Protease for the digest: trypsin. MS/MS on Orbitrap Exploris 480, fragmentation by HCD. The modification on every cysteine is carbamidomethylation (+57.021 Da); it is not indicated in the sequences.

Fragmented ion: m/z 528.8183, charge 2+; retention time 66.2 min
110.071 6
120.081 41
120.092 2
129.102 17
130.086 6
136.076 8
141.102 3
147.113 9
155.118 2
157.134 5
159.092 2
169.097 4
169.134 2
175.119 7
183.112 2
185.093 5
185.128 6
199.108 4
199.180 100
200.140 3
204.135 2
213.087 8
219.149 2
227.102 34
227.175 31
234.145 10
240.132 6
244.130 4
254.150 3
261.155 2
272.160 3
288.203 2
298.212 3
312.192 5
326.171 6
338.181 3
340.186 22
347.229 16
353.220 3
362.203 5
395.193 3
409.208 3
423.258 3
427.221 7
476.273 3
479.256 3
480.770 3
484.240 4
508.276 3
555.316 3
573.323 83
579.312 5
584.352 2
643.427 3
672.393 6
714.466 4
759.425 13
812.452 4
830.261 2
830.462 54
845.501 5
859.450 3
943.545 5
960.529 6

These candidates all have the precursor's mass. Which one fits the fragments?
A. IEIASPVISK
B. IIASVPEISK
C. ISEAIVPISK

Option: B; peptide: IIASVPEISK. Count the b and y ions that match: 4 for A, 11 for B and 4 for C.

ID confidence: 0.99
Identified fragments: 129.102 = y1-H2O; 130.086 = y1-NH3; 147.113 = y1; 157.134 = internal IA-CO; 185.128 = internal IA; 199.108 = internal PE-CO; 199.180 = a2; 227.102 = internal PE; 227.175 = b2; 234.145 = y2; 254.150 = internal IAS-H2O; 272.160 = internal IAS; 298.212 = b3; 326.171 = internal VPE; 340.186 = internal PEI; 347.229 = y3; 427.221 = internal PEIS; 476.273 = y4; 555.316 = y5-H2O; 573.323 = y5; 672.393 = y6; 759.425 = y7; 812.452 = y8-H2O; 830.462 = y8; 943.545 = y9